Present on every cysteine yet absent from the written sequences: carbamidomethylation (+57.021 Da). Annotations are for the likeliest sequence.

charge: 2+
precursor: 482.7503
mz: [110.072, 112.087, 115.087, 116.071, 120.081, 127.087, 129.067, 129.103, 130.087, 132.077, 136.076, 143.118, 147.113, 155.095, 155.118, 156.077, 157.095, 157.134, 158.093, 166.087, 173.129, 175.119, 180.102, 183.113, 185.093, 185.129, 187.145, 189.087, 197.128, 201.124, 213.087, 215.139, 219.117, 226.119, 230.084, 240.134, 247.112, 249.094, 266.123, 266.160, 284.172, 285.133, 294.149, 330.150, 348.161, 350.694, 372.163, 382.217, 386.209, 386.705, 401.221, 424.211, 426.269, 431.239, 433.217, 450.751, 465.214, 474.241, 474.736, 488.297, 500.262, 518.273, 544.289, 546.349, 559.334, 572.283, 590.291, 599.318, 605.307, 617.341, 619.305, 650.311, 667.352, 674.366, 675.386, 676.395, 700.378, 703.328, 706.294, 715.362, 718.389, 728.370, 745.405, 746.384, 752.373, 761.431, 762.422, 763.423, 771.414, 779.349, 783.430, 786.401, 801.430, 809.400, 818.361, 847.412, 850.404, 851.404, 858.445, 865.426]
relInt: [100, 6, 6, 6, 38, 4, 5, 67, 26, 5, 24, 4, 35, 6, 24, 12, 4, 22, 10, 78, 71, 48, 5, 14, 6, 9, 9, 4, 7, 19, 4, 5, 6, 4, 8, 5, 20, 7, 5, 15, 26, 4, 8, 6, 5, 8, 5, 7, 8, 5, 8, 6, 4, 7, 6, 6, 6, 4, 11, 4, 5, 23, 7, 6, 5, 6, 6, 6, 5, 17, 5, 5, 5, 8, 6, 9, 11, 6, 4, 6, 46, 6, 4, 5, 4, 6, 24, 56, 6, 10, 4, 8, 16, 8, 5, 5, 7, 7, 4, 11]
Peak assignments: 147.113: y1 +K; 284.172: y2 +H; 431.239: y3 +F; 518.273: y4 +S; 617.341: y5 +V; 718.389: y6 +T; 865.426: y7 +M(ox); 433.217: y7(2+); 247.112: b2 +VM(ox); 348.161: b3 +T; 129.103: y1-H2O; 130.087: y1-NH3; 266.160: y2-H2O; 500.262: y4-H2O; 700.378: y6-H2O; 350.694: y6-H2O(2+); 801.430: y7-CH4SO; 847.412: y7-H2O; 424.211: y7-H2O(2+); 183.113: b2-CH4SO; 330.150: b3-H2O; 219.117: a2; 450.751: precursor-CH4SO(2+); 474.241: precursor-NH3(2+); 110.072: immonium H; 120.081: immonium F
Candidate: VM(ox)TVSFHK
Confidence in the match: 99%
Formula: C43H69N11O12S
Calculated monoisotopic mass: 963.4848 Da
Explained intensity: 41%
Bonds covered: 7 of 7
Stretches of unproven order: none

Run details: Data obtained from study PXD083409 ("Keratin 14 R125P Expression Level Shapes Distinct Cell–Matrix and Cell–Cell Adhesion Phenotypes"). Sample organism: Homo sapiens. The sample: material: integrin adhesion complexes from keratinocytes; time: 72 h culture; extract: DTBP-crosslinked integrin adhesion complex isolation, in-gel trypsin digestion. The protein sample was treated with trypsin for digestion. Instrument of acquisition: Q Exactive HF.